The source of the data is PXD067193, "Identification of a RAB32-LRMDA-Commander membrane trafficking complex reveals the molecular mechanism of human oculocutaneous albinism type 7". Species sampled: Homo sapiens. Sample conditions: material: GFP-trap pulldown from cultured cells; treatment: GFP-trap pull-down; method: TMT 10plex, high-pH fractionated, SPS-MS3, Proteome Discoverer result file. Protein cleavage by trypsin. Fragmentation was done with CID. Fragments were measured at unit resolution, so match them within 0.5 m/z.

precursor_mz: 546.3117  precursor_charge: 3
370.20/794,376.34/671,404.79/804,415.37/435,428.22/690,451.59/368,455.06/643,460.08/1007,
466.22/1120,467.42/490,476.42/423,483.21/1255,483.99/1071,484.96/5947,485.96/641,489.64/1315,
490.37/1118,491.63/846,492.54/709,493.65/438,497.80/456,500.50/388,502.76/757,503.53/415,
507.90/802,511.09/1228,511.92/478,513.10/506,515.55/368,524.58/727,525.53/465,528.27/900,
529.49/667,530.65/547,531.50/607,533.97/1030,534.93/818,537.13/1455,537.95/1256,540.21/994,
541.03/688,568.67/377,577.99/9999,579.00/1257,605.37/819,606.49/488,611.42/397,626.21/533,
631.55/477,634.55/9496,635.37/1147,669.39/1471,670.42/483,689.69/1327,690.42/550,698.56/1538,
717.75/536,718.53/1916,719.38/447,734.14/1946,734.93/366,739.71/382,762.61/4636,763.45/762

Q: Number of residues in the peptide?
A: The peptide has 13 residues.

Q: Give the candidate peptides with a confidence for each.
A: LGAQLADLHLDNK(+229.16)
Match probability: 0.99

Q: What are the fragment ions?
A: 370.20 [b4], 376.34 [y1], 466.22 [y10(3+) or b5-17], 484.96 [y6(2+)], 490.37 [y2], 577.99 [y8(2+)], 605.37 [y3], 634.55 [y9(2+)], 669.39 [b7], 670.42 [b7 13C], 698.56 [y10(2+)], 718.53 [y4], 719.38 [y4 13C], 734.14 [y11(2+)], 762.61 [y12(2+)]